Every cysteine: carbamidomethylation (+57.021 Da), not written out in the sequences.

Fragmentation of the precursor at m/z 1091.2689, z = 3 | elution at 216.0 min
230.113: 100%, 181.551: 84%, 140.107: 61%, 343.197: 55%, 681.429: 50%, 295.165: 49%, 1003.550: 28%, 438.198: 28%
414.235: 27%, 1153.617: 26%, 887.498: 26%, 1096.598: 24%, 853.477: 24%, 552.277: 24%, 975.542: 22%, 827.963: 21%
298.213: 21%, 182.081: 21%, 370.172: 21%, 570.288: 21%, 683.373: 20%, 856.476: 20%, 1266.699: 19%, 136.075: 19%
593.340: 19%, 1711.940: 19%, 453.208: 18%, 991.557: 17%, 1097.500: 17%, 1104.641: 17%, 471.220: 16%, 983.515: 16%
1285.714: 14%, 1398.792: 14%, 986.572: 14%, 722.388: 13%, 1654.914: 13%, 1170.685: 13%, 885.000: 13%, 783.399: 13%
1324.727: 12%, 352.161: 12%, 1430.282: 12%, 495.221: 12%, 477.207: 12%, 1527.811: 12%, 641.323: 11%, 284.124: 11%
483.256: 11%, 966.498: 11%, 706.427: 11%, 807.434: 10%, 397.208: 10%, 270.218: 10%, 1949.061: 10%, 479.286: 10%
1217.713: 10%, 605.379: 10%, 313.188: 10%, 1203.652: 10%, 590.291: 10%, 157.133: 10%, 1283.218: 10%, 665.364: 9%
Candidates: {"TQIAPGSQTVLGIGPGPADLIDK[Propionyl]VTGHLK[Propionyl]LY": "90%"}
Mods: propionylation on K23 and propionylation on K29; Chemical formula: C149H243N37O45; Monoisotopic mass: 3270.7864 Da; Error: -0.5 ppm; Cleavages seen: 17 of 30; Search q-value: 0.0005; Protein: Peptidyl-tRNA hydrolase 2, mitochondrial (PTRH2, Q9Y3E5); Measured neutral mass: 3270.785 Da; Order not shown by the fragments: T1-Q2, P5-Q8, T9-V10, P15-L20, T25-L28
Peaks accounted for:
230.113: 100% [b2], 181.551: 84% [?], 140.107: 61% [?], 343.197: 55% [b3], 681.429: 50% [?], 295.165: 49% [y2], 1003.550: 28% [y18++], 438.198: 28% [int PGPAD]
414.235: 27% [b4], 1153.617: 26% [b12], 887.498: 26% [y7], 1096.598: 24% [b11], 853.477: 24% [?], 552.277: 24% [?], 975.542: 22% [?], 827.963: 21% [?]
298.213: 21% [?], 182.081: 21% [y1], 370.172: 21% [int PGSQ], 570.288: 21% [int PGSQTV], 683.373: 20% [?], 856.476: 20% [?], 1266.699: 19% [b13], 136.075: 19% [Y immonium]
593.340: 19% [?], 1711.940: 19% [?], 453.208: 18% [?], 991.557: 17% [?], 1097.500: 17% [?], 1104.641: 17% [?], 471.220: 16% [int PGSQT], 983.515: 16% [b10]
1285.714: 14% [y10], 1398.792: 14% [y11], 986.572: 14% [y8], 722.388: 13% [?], 1654.914: 13% [?], 1170.685: 13% [y9], 885.000: 13% [?], 783.399: 13% [b8]
1324.727: 12% [?], 352.161: 12% [?], 1430.282: 12% [?], 495.221: 12% [?], 477.207: 12% [?], 1527.811: 12% [?], 641.323: 11% [?], 284.124: 11% [int PAD]
483.256: 11% [?], 966.498: 11% [?], 706.427: 11% [?], 807.434: 10% [?], 397.208: 10% [b4-NH3], 270.218: 10% [?], 1949.061: 10% [y17], 479.286: 10% [y3]
1217.713: 10% [?], 605.379: 10% [?], 313.188: 10% [int QIA], 1203.652: 10% [?], 590.291: 10% [?], 157.133: 10% [?], 1283.218: 10% [?], 665.364: 9% [?]

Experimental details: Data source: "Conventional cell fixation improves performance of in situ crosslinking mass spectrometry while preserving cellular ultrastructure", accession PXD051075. The study covers Escherichia coli and Homo sapiens. The peptides result from digestion with trypsin. Fragmentation by HCD; spectra measured on Orbitrap Eclipse.